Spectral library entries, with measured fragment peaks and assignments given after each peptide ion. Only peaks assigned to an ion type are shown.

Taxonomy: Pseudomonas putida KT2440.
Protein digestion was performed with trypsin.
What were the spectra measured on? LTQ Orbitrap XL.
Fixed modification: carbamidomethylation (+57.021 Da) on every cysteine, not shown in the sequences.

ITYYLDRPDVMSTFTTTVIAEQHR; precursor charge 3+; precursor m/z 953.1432
215.138	4	b2
440.232	4	y3
569.275	18	y4
640.315	54	y5
753.396	100	y6
769.371	9	b6
852.470	45	y7
1054.559	35	y9
1137.546	4	b9
1155.607	43	y10
1236.625	11	b10
1302.685	10	y11
1367.684	10	b11
1555.739	5	b13
Probability correct: 99%

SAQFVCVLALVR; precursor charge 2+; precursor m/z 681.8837
101.071	77	imm. Q
120.081	22	imm. F
131.082	17	a2
159.076	28	b2
175.119	22	y1
287.135	42	b3
434.203	18	b4
458.309	20	y4
571.391	24	y5
670.456	15	y6
830.489	100	y7
929.559	59	y8
1076.626	60	y9
Probability correct: 99%